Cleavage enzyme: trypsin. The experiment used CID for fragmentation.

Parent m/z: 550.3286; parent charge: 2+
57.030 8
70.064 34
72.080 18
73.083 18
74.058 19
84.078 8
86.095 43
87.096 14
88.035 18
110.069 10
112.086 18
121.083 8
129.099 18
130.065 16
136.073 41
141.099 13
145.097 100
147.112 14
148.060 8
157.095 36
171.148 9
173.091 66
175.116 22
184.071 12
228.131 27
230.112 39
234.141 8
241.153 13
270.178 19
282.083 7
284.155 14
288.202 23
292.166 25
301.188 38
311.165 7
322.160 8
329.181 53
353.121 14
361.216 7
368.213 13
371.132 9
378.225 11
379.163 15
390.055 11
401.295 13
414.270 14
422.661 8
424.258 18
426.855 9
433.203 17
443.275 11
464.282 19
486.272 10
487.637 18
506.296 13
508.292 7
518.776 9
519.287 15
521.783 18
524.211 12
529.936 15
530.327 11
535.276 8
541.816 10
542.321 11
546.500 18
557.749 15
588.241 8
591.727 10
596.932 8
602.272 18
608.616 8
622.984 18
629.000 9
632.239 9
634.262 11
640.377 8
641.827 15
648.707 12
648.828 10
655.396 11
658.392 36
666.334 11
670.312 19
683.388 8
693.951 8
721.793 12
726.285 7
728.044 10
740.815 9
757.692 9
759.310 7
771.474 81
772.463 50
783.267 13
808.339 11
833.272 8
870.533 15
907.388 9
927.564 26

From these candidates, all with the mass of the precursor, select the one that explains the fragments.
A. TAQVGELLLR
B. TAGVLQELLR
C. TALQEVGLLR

B (TAGVLQELLR).

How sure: 99%
Marked peaks: imm(V) at 72.080, imm(L/I) at 86.095, imm(R-NH3) at 112.086, a2 at 145.097, b2 at 173.091, y1 at 175.116, internal AGV at 228.131, b3 at 230.112, internal GVL at 270.178, y2 at 288.202, a4 at 301.188, b4-H2O at 311.165, b4 at 329.181, y3 at 401.295, b5-H2O at 424.258, y8++ at 464.282, y4 at 530.327, parent-NH3++ at 541.816, parent-NH3++ isotope at 542.321, y5-H2O at 640.377, y5 at 658.392, y6 at 771.474, y7 at 870.533, y8 at 927.564